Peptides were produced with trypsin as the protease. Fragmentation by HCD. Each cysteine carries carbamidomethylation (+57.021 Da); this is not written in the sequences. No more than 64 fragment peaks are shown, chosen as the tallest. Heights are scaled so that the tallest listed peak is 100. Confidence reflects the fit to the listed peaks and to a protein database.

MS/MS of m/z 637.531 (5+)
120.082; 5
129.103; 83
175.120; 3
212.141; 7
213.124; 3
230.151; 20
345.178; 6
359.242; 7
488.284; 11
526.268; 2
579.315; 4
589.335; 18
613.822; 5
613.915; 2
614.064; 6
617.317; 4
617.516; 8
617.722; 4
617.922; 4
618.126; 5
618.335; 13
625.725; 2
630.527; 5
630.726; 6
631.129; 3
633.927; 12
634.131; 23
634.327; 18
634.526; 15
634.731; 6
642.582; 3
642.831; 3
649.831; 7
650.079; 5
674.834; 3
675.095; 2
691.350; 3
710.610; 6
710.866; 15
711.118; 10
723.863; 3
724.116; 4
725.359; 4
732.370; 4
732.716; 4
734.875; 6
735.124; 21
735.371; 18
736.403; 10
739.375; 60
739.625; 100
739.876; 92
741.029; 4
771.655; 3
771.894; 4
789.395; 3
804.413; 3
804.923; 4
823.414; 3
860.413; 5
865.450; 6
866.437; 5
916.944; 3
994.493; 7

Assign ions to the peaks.
175.120  y1
359.242  y3
488.284  y4
589.335  y5
736.403  y6
865.450  y7
994.493  y8
618.335  y10++
804.413  y13++
579.315  y14+++
617.317  y26^5
230.151  b2
345.178  b3
526.268  b14+++
212.141  b2-H2O
213.124  b2-NH3
633.927  p-H2O^5
634.131  p-NH3^5
120.082  imm F
617.516  y26^5 13C
617.722  y26^5 13C2
617.922  y26^5 13C3
634.327  p-NH3^5 13C
634.526  p-NH3^5 13C2
634.731  p-NH3^5 13C3

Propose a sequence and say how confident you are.
TKN[Deamidated]GSKDKEKDSEKEKDLKEEFTEALR
Posterior probability: 0.99
Also possible: -